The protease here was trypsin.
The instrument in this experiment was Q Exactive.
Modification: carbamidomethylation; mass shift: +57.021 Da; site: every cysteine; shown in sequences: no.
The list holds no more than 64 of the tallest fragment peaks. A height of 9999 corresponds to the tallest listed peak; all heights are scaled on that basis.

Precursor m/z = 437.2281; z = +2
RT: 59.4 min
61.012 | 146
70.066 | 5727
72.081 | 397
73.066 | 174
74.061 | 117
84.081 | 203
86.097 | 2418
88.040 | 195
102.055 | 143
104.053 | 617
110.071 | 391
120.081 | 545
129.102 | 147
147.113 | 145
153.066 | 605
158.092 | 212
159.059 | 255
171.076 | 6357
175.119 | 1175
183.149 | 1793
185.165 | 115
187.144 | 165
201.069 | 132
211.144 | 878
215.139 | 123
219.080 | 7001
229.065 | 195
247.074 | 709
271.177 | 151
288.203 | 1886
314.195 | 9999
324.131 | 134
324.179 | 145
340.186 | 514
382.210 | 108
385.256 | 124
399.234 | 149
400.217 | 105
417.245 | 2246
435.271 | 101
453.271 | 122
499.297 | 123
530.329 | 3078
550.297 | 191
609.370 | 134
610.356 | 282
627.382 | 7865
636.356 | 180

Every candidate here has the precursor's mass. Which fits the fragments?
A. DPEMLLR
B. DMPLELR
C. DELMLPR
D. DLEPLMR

B
Matched b and y ion counts: 2 for A, 7 for B, 2 for C and 1 for D.

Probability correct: 99%
Assigned peaks: imm(P) 70.066, imm(L/I) 86.097, a1 88.040, imm(E) 102.055, imm(M) 104.053, y1-NH3 158.092, y1 175.119, PL-CO internal 183.149, PL internal 211.144, a2 219.080, b2-H2O 229.065, b2 247.074, y2-NH3 271.177, y2 288.203, y5(2+) 314.195, PLE internal 340.186, y3-H2O 399.234, y3-NH3 400.217, y3 417.245, PLEL internal 453.271, y4 530.329, y5-H2O 609.370, y5-NH3 610.356, y5 627.382